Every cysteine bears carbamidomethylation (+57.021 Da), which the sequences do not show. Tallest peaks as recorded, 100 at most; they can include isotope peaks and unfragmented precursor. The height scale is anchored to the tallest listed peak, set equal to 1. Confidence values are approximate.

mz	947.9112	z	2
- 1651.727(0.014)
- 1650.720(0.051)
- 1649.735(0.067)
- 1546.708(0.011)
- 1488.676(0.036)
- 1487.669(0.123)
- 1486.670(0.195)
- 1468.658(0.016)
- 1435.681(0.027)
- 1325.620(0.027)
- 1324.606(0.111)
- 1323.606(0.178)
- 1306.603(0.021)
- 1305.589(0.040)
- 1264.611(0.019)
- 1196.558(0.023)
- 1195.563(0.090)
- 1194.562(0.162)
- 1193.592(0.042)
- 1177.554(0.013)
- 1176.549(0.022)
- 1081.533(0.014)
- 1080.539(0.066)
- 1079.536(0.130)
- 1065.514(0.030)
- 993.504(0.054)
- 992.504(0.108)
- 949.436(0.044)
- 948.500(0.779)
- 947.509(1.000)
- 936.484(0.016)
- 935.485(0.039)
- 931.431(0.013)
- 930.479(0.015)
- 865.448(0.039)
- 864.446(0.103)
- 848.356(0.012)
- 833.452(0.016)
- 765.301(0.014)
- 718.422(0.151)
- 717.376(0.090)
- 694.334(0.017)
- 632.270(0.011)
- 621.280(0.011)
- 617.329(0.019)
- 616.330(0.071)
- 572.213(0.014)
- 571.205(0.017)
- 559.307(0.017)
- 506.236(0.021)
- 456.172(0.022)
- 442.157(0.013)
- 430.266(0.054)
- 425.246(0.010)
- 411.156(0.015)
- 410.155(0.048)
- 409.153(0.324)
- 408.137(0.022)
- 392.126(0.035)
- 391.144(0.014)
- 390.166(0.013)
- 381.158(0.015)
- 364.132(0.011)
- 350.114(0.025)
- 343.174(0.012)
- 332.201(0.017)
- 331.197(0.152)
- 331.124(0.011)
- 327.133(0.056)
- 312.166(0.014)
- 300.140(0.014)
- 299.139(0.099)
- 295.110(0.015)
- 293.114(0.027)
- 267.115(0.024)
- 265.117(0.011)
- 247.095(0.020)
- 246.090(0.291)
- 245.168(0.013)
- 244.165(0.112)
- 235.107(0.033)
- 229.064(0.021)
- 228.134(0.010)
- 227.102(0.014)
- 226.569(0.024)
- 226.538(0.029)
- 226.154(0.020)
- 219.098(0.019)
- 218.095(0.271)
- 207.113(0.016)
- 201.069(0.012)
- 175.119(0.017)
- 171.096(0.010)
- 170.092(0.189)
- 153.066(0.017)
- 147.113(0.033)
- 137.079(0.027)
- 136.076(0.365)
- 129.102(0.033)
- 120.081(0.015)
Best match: NMYYEDSGAFTGEVSPK
Conf.: firm
Modifications: none; Molecular formula: C83H119N19O30S; Monoisotopic mass: 1893.8091 Da; Explained intensity: 59%; Species: Fervidobacterium pennivorans; Precursor neutral mass: 1893.808 Da; Order not shown by the fragments: N1-M2
Interpreted peaks:
120.081 Imm-F
129.102 y1-H2O
136.076 Imm-Y
137.079 Imm-Y isotope
147.113 y1
218.095 a2
219.098 a2 isotope
226.154 y2-H2O
229.064 b2-NH3
244.165 y2
245.168 y2 isotope
246.090 b2
247.095 b2 isotope
265.117 internal-YE-CO
267.115 internal-MY-CO
293.114 internal-YE
295.110 internal-MY
299.139 internal-YY-CO
300.140 internal-YY-CO isotope
327.133 internal-YY
331.124 internal-DSGA
331.197 y3
332.201 y3 isotope
381.158 a3
391.144 b3-H2O
392.126 b3-NH3
408.137 internal-YED
409.153 b3
410.155 b3 isotope
411.156 b3 2nd isotope
430.266 y4
559.307 y5
571.205 internal-YYED
616.330 y6
617.329 y6 isotope
717.376 y7
864.446 y8
865.448 y8 isotope
935.485 y9
936.484 y9 isotope
992.504 y10
993.504 y10 isotope
1079.536 y11
1080.539 y11 isotope
1081.533 y11 2nd isotope
1176.549 y12-H2O
1177.554 y12-H2O isotope
1194.562 y12
1195.563 y12 isotope
1196.558 y12 2nd isotope
1305.589 y13-H2O
1306.603 y13-H2O isotope
1323.606 y13
1324.606 y13 isotope
1325.620 y13 2nd isotope
1468.658 y14-H2O
1486.670 y14
1487.669 y14 isotope
1488.676 y14 2nd isotope
1649.735 y15

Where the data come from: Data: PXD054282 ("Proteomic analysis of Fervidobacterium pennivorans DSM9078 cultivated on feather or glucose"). This sample is of Fervidobacterium pennivorans DSM 9078 origin. Digestion was done with trypsin. The mass spectrometer was Orbitrap Exploris 480.